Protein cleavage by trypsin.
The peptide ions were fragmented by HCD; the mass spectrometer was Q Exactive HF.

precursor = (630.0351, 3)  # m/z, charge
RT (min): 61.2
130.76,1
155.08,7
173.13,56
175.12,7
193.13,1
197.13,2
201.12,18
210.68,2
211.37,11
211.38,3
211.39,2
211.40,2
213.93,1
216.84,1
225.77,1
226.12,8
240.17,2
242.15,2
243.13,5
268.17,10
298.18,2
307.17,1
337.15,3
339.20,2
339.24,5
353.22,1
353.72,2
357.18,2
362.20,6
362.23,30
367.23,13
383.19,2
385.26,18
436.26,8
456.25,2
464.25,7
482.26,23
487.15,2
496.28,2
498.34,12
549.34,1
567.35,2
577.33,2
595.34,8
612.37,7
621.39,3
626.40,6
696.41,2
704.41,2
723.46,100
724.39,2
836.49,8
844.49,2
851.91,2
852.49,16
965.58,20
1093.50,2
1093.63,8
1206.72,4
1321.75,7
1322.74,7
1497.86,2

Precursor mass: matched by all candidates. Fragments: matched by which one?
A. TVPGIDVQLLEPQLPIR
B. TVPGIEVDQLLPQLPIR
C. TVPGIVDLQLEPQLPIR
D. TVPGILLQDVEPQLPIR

TVPGIVDLQLEPQLPIR, choice C.

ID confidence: 99%
Fragment annotation: 175.12 y1, 385.26 y3, 193.13 y3(2+), 498.34 y4, 626.40 y5, 723.46 y6, 362.23 y6(2+), 852.49 y7, 965.58 y8, 1093.63 y9, 1206.72 y10, 1321.75 y11, 844.49 y15(2+), 201.12 b2, 298.18 b3, 567.35 b6, 353.72 y6-NH3(2+), 595.34 y10-NH3(2+), 549.34 b6-H2O, 173.13 a2, 155.08 PG internal, 197.13 VP internal, 226.12 PQ internal, 242.15 LQ internal, 243.13 LE internal, 268.17 PGI internal, 339.20 PQL internal, 357.18 DLQ internal, 367.23 VPGI internal, 436.26 PQLP internal, 482.26 PGIVD internal, 1322.74 y11 iso1